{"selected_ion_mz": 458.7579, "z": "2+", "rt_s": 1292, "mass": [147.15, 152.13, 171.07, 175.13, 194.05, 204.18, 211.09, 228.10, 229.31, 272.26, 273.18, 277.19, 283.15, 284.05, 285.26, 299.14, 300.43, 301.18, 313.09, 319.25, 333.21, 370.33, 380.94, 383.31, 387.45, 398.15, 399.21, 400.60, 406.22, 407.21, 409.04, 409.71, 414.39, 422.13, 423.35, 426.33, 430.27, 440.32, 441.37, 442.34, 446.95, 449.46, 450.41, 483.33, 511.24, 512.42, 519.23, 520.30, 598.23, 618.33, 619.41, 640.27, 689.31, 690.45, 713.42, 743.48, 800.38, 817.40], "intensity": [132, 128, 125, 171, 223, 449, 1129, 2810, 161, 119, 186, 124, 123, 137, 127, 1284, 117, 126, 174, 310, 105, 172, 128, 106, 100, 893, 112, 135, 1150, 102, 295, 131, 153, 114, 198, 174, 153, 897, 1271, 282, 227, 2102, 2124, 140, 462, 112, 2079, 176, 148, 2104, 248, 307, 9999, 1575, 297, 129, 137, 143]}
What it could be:
- VQAVISDGK (confident, 99%)
Modified residues: none | Calculated monoisotopic mass: 915.5025 Da | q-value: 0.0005 | Source protein: Multifunctional fusion protein (secD, A0A1M6EX27) | Location: 227-235 | Observed mass: 915.501 Da
Peaks accounted for:
204.18 y2
211.09 b2-17
228.10 b2
299.14 b3
319.25 y3
398.15 b4
399.21 b4 13C
406.22 y4
407.21 y4 13C
511.24 b5
512.42 b5 13C
519.23 y5
520.30 y5 13C
618.33 y6
619.41 y6 13C
689.31 y7
690.45 y7 13C
713.42 b7

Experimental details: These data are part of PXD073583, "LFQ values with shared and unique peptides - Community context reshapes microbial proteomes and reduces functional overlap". Recorded for this sample: medium: YCFA medium. The protease here was trypsin. The spectra were recorded with CID fragmentation. Low-resolution MS/MS; allow 0.5 m/z on fragment masses.